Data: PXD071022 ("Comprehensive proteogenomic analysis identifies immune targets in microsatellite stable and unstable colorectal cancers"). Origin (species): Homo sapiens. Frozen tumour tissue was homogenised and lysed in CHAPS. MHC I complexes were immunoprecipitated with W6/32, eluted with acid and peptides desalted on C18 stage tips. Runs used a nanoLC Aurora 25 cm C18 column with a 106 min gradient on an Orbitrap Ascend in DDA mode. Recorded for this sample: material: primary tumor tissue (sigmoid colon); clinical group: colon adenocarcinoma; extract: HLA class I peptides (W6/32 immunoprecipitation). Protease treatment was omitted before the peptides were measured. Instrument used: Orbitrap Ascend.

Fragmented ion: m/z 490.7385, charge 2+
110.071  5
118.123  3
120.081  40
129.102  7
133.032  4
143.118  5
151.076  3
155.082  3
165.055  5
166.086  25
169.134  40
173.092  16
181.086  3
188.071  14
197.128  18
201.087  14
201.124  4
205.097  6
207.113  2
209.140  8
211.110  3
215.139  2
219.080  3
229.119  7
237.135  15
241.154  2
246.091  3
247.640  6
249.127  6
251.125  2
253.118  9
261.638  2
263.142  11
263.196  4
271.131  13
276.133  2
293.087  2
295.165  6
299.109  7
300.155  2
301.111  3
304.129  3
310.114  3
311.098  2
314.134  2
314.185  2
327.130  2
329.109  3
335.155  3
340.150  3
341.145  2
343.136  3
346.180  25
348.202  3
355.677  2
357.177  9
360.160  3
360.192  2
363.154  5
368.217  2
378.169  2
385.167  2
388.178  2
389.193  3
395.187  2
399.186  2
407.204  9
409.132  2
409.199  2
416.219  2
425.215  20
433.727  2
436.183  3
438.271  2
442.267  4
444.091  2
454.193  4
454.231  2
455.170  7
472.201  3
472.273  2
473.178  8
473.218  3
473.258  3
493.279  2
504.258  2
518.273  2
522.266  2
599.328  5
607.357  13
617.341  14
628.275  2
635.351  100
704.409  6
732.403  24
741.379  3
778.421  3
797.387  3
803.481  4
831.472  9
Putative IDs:
1. AEVGIGNSSF (0.99)
PTMs: none | Precursor mass error: +1.4 ppm | Share of listed intensity explained: 18% | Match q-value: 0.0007 | Taxon: Homo sapiens | Measured neutral mass: 979.462 Da
Fragment matches:
166.086  y_1
253.118  y_2
340.150  y_3
454.193  y_4
201.087  b_2
300.155  b_3
357.177  b_4
436.183  y_4-H2O
173.092  a_2
120.081  immonium F
Likely co-fragmented peptide: HVSTPLPVM, charge 2, m/z 490.77; its peaks: b_2 237.135, y_2 249.127, y_3 346.180, b_4 425.215, b_5 522.266, b_6 635.351, b_7 732.403, b_8 831.472